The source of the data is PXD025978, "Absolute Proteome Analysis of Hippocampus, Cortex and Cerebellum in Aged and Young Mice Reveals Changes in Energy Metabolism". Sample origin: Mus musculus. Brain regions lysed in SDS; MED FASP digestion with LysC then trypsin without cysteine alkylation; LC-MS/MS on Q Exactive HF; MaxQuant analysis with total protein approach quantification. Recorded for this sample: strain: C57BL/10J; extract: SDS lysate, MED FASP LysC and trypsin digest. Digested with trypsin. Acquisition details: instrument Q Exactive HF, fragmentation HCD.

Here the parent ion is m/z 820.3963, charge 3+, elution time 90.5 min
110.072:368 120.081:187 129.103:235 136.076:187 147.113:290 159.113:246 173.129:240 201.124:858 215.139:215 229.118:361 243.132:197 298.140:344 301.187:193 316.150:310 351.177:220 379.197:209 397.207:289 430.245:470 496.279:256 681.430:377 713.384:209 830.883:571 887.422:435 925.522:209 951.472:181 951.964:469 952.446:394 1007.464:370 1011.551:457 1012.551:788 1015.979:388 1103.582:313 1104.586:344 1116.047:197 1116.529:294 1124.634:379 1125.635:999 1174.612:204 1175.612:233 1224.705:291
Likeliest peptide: DLSLQEISAEDMAFREGHPWK
Chance of being right: 90%
Not ruled out: none found
PTMs: none
Formula: C108H163N29O35S
Calculated mass: 2458.1587 Da
Backbone bonds with an ion: 7 of 20
Protein match: Ermin (Ermn, Q5EBJ4)
Organism: Mus musculus
Precursor neutral mass: 2458.167 Da
Assignments:
110.072 H immonium
120.081 F immonium
129.103 y1-H2O
147.113 y1
201.124 a2
229.118 b2
298.140 b3-H2O
316.150 b3
430.245 y3
830.883 y14^2
887.422 y15^2
1007.464 y17-NH3^2
1015.979 y17^2
Probable co-eluting peptide: ELATVLSDQPGLLGPK [z=2] - b2 243.132, y3 301.187, y7 681.430, y10 1011.551, y11 1124.634